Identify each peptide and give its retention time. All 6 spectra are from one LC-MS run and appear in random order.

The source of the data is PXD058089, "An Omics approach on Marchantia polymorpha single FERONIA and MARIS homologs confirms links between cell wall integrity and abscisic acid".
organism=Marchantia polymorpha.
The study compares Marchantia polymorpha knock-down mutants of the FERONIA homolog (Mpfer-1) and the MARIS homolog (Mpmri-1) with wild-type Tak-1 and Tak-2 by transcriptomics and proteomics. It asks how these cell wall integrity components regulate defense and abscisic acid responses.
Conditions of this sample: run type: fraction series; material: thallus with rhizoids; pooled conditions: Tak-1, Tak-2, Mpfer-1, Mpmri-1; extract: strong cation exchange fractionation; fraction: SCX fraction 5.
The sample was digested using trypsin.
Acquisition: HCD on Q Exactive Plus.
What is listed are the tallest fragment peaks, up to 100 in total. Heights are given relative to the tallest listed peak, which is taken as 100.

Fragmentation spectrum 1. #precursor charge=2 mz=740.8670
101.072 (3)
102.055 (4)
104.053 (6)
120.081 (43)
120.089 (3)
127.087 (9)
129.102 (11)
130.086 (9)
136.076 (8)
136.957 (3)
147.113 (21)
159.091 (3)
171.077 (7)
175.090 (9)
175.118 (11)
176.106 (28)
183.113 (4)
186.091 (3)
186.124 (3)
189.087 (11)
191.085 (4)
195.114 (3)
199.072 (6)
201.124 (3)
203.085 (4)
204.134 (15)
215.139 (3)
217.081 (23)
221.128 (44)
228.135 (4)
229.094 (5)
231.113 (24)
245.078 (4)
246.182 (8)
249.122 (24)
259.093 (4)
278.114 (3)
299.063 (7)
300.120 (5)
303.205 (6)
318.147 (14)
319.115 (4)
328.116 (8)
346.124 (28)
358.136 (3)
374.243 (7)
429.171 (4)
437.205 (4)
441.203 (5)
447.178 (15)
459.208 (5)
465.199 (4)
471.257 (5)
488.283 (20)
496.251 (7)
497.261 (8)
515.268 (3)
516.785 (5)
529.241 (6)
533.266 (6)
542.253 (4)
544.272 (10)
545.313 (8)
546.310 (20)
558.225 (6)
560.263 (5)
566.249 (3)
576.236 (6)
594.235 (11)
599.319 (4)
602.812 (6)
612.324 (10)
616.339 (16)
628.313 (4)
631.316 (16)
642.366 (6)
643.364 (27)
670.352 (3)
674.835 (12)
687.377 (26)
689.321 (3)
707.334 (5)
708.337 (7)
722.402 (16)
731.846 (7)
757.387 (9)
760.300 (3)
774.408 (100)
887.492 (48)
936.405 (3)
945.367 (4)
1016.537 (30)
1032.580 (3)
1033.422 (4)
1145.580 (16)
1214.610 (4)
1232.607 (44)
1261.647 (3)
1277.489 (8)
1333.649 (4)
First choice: FTSEEISAQNQVK
Probability correct: 99%
Peaks accounted for: 147.113 = y1 +K; 246.182 = y2 +V; 374.243 = y3 +Q; 488.283 = y4 +N; 616.339 = y5 +Q; 687.377 = y6 +A; 774.408 = y7 +S; 887.492 = y8 +I; 1016.537 = y9 +E; 1145.580 = y10 +E; 1232.607 = y11 +S; 1333.649 = y12 +T; 249.122 = b2 +FT; 465.199 = b4 +SE; 594.235 = b5 +E; 129.102 = y1-H2O; 130.086 = y1-NH3; 471.257 = y4-NH3; 599.319 = y5-NH3; 670.352 = y6-NH3; 757.387 = y7-NH3; 1214.610 = y11-H2O; 231.113 = b2-H2O; 318.147 = b3-H2O; 576.236 = b5-H2O; 689.321 = b6-H2O; 221.128 = a2; 437.205 = a4; 171.077 = int. TS-H2O; 183.113 = int. IS-H2O; 189.087 = int. TS; 199.072 = int. SE-H2O; 201.124 = int. IS; 217.081 = int. SE; 228.135 = int. QV; 259.093 = int. EE; 328.116 = int. SEE-H2O; 346.124 = int. SEE; 459.208 = int. SEEI; 101.072 = Q immonium; 102.055 = E immonium; 120.081 = F immonium
Retention time: 44.1 min

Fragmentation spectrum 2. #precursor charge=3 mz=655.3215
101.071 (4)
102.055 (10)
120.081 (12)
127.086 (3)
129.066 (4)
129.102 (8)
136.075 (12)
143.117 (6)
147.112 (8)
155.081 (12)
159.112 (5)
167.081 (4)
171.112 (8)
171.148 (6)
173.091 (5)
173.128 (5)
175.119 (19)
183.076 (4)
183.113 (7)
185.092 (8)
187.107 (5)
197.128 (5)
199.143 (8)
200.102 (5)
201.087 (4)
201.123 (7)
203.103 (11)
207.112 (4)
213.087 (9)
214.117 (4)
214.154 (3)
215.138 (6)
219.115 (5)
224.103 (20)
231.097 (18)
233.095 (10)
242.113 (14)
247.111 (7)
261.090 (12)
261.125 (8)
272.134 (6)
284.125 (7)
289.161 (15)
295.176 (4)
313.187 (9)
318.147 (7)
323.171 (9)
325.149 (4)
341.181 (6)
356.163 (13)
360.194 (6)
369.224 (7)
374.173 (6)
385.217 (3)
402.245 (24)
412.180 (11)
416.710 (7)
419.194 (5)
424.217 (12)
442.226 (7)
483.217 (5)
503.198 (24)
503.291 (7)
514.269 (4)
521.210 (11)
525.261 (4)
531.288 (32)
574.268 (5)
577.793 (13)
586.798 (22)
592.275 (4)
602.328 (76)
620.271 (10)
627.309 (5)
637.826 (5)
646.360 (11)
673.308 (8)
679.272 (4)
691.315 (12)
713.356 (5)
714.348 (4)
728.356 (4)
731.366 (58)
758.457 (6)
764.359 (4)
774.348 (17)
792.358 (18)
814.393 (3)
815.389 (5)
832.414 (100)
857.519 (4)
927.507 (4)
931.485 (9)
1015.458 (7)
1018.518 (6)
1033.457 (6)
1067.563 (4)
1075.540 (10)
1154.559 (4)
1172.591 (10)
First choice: EMIM[Oxidation]VATPGSVTEAELNR
Probability correct: 99%
Peaks accounted for: 175.119 = y1 +R; 289.161 = y2 +N; 402.245 = y3 +L; 531.288 = y4 +E; 602.328 = y5 +A; 731.366 = y6 +E; 832.414 = y7 +T; 416.710 = y7 2+; 931.485 = y8 +V; 1018.518 = y9 +S; 1075.540 = y10 +G; 1172.591 = y11 +P; 586.798 = y11 2+; 261.090 = b2 +EM; 374.173 = b3 +I; 521.210 = b4 +M[Oxidation]; 620.271 = b5 +V; 691.315 = b6 +A; 792.358 = b7 +T; 272.134 = y2-NH3; 385.217 = y3-NH3; 713.356 = y6-H2O; 815.389 = y7-NH3; 577.793 = y11-H2O 2+; 356.163 = b3-H2O; 503.198 = b4-H2O; 673.308 = b6-H2O; 774.348 = b7-H2O; 1015.458 = b10-H2O; 102.055 = a1; 233.095 = a2; 127.086 = int. PG-CO; 143.117 = int. VA-CO; 155.081 = int. PG; 159.112 = int. SV-CO; 171.112 = int. VA; 173.091 = int. AT; 173.128 = int. VT-CO; 183.076 = int. EA-H2O; 183.113 = int. VT-H2O; 187.107 = int. SV; 201.087 = int. EA; 201.123 = int. VT; 203.103 = int. TE-CO; 213.087 = int. TE-H2O; 219.115 = int. M[Oxidation]V-CO; 224.103 = int. PGS-H2O; 231.097 = int. TE; 242.113 = int. PGS; 247.111 = int. M[Oxidation]V; 261.125 = int. IM[Oxidation]; 318.147 = int. M[Oxidation]VA; 341.181 = int. PGSV; 360.194 = int. IM[Oxidation]V; 419.194 = int. M[Oxidation]VAT; 442.226 = int. PGSVT
Retention time: 78.0 min

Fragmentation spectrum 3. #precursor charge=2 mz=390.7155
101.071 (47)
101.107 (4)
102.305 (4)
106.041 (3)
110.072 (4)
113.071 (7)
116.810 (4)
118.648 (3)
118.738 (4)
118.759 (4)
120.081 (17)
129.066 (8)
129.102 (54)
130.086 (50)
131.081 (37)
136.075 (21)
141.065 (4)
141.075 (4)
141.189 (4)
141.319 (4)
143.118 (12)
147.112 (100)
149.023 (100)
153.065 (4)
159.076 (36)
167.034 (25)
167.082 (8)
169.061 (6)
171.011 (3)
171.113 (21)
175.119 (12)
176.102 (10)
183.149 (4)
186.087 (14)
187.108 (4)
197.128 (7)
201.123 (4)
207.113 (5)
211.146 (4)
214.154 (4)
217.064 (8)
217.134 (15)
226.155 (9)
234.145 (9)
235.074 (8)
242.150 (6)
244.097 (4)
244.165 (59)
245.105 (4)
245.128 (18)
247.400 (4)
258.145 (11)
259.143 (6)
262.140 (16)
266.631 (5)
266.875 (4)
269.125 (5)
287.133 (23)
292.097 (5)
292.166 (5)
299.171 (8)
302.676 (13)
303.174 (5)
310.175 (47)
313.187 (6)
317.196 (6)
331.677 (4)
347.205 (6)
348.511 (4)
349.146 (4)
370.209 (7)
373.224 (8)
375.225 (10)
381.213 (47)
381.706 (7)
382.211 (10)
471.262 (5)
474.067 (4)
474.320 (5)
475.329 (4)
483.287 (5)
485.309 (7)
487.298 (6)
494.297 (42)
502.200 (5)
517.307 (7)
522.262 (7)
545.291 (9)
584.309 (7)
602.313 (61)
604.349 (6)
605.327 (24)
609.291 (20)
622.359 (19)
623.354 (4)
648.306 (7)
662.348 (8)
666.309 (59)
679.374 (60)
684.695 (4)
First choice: TGQIAYK
Probability correct: 99%
Peaks accounted for: 147.112 = y1 +K; 310.175 = y2 +Y; 381.213 = y3 +A; 494.297 = y4 +I; 622.359 = y5 +Q; 679.374 = y6 +G; 159.076 = b2 +TG; 287.133 = b3 +Q; 129.102 = y1-H2O; 130.086 = y1-NH3; 292.166 = y2-H2O; 605.327 = y5-NH3; 662.348 = y6-NH3; 331.677 = y6-NH3 2+; 141.065 = b2-H2O; 269.125 = b3-H2O; 131.081 = a2; 259.143 = a3; 381.706 = precursor-H2O 2+; 299.171 = int. GQI; 313.187 = int. QIA; 370.209 = int. GQIA; 101.071 = Q immonium; 101.107 = K immonium; 136.075 = Y immonium
Retention time: 16.7 min

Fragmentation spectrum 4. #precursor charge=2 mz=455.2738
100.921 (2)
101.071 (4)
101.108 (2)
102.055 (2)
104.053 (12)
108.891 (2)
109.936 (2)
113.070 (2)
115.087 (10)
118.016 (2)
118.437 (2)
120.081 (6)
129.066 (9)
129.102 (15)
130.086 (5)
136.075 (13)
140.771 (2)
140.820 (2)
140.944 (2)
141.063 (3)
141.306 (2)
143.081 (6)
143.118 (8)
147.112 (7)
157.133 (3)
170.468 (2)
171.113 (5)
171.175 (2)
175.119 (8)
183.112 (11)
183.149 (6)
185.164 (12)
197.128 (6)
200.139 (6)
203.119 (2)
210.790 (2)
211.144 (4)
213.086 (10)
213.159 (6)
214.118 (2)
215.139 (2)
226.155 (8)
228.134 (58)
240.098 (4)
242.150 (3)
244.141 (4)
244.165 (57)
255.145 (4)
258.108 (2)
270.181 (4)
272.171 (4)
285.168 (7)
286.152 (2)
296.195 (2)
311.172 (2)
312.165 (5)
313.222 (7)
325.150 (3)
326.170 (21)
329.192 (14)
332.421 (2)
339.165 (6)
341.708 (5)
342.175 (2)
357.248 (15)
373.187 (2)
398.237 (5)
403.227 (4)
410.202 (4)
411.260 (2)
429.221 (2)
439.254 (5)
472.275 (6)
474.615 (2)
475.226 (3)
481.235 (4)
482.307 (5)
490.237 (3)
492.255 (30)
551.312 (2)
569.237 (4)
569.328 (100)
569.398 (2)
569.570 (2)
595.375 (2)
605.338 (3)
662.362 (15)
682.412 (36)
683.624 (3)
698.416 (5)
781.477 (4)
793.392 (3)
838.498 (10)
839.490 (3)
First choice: AGVLPDLPK
Probability correct: 99%
Peaks accounted for: 147.112 = y1 +K; 244.165 = y2 +P; 357.248 = y3 +L; 472.275 = y4 +D; 569.328 = y5 +P; 285.168 = y5 2+; 682.412 = y6 +L; 341.708 = y6 2+; 781.477 = y7 +V; 838.498 = y8 +G; 129.066 = b2 +AG; 228.134 = b3 +V; 129.102 = y1-H2O; 130.086 = y1-NH3; 226.155 = y2-H2O; 551.312 = y5-H2O; 101.071 = a2; 200.139 = a3; 183.149 = int. LP-CO; 185.164 = int. VL-CO; 211.144 = int. LP; 213.086 = int. PD; 213.159 = int. VL; 270.181 = int. GVL; 326.170 = int. LPD; 439.254 = int. LPDL; 101.108 = K immonium
Retention time: 67.4 min

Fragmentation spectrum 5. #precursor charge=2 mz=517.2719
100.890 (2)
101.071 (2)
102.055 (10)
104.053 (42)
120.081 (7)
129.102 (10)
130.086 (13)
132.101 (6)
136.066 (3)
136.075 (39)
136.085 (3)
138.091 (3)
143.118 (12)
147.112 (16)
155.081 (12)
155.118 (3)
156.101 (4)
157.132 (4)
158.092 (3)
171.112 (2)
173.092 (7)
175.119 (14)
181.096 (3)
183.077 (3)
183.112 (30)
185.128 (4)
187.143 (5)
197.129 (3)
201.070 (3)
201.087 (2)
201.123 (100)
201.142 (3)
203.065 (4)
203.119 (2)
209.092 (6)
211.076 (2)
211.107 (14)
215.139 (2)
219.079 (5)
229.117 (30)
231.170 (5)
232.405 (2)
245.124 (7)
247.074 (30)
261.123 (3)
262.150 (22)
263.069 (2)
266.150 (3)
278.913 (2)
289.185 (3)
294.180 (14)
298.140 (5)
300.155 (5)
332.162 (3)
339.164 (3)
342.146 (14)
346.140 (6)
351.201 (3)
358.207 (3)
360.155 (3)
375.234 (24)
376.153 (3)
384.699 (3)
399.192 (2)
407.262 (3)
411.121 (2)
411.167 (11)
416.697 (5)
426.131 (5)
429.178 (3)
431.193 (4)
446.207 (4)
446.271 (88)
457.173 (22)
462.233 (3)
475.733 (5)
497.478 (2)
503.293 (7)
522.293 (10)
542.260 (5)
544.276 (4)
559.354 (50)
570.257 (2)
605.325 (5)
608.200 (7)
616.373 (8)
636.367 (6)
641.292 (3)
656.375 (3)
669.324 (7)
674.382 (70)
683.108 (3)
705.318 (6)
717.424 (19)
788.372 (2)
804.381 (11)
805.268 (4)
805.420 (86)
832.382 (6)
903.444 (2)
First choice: EVMDIAISR
Probability correct: 99%
Peaks accounted for: 175.119 = y1 +R; 262.150 = y2 +S; 375.234 = y3 +I; 446.271 = y4 +A; 559.354 = y5 +I; 674.382 = y6 +D; 805.420 = y7 +M; 229.117 = b2 +EV; 360.155 = b3 +M; 158.092 = y1-NH3; 245.124 = y2-NH3; 358.207 = y3-NH3; 656.375 = y6-H2O; 211.107 = b2-H2O; 342.146 = b3-H2O; 457.173 = b4-H2O; 570.257 = b5-H2O; 641.292 = b6-H2O; 102.055 = a1; 201.123 = a2; 332.162 = a3; 157.132 = int. IA-CO; 185.128 = int. IA; 219.079 = int. MD-CO; 247.074 = int. MD; 300.155 = int. DIA; 346.140 = int. VMD; 431.193 = int. MDIA; 104.053 = M immonium
Retention time: 62.0 min

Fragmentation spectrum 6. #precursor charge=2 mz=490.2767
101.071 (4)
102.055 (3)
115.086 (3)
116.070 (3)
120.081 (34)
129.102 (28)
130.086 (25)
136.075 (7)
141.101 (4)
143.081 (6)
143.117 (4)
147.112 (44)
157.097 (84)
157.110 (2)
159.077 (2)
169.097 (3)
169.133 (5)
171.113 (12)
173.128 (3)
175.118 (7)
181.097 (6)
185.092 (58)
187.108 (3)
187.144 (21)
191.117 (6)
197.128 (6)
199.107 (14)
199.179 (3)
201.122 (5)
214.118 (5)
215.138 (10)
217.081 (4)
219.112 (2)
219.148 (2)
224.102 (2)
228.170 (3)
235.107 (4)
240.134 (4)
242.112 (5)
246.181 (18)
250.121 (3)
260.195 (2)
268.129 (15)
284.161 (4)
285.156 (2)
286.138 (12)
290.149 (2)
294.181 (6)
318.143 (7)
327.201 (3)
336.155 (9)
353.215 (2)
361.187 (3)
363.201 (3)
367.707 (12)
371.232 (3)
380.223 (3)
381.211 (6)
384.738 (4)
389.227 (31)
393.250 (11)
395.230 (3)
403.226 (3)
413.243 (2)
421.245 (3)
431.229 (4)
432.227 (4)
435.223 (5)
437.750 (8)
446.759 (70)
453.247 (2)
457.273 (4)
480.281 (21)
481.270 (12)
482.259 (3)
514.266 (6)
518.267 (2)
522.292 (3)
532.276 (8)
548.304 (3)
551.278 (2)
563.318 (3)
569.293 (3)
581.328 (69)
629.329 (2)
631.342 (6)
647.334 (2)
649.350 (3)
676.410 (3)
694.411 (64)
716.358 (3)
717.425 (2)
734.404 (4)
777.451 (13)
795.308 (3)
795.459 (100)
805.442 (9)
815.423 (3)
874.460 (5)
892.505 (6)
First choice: SPTLTSFVK
Probability correct: 99%
Peaks accounted for: 147.112 = y1 +K; 246.181 = y2 +V; 393.250 = y3 +F; 480.281 = y4 +S; 581.328 = y5 +T; 694.411 = y6 +L; 795.459 = y7 +T; 892.505 = y8 +P; 446.759 = y8 2+; 185.092 = b2 +SP; 286.138 = b3 +T; 129.102 = y1-H2O; 130.086 = y1-NH3; 228.170 = y2-H2O; 563.318 = y5-H2O; 777.451 = y7-H2O; 389.227 = y7-H2O 2+; 437.750 = y8-H2O 2+; 268.129 = b3-H2O; 381.211 = b4-H2O; 482.259 = b5-H2O; 569.293 = b6-H2O; 716.358 = b7-H2O; 815.423 = b8-H2O; 157.097 = a2; 481.270 = precursor-H2O 2+; 171.113 = int. PT-CO; 181.097 = int. PT-H2O; 187.144 = int. TL-CO; 197.128 = int. TL-H2O; 199.107 = int. PT; 215.138 = int. TL; 235.107 = int. SF; 318.143 = int. TSF-H2O; 336.155 = int. TSF; 435.223 = int. TSFV; 647.334 = int. PTLTSF; 120.081 = F immonium
Retention time: 63.3 min